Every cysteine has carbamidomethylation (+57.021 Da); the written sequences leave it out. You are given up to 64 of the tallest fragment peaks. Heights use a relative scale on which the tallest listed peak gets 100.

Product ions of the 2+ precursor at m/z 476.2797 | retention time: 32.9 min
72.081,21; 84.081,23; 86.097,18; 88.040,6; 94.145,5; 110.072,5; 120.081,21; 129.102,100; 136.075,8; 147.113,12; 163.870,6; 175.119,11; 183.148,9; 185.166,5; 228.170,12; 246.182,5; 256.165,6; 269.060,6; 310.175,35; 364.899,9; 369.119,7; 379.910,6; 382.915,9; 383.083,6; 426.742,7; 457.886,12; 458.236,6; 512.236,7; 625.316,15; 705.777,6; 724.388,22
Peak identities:
147.11	y1 +K
310.18	y2 +Y
512.24	y4 +SD
625.32	y5 +L
724.39	y6 +V
426.74	y7++ +K
228.17	b2 +VK
129.10	y1-H2O
72.08	imm V
84.08	imm K-NH3
86.10	imm L/I
88.04	imm D
136.08	imm Y
Peptide call: VKVLSDYK, 99%
Formula: C44H74N10O13 | Matched intensity: 67% | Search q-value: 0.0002 | Source protein: Lipoprotein (BATR1942_14285, A0ABN3ZES5) | Position in protein: 60-67 | Organism: Bacillus atrophaeus | Precursor neutral mass: 950.545 Da

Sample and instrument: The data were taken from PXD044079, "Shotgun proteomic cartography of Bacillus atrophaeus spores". The sample material stems from Bacillus atrophaeus ATCC 9372. Recorded for this sample: strain: ATCC 9372; material: spores; extract: SDS-PAGE single band, trypsin digest. The protease used was trypsin. Which instrument? Q Exactive HF.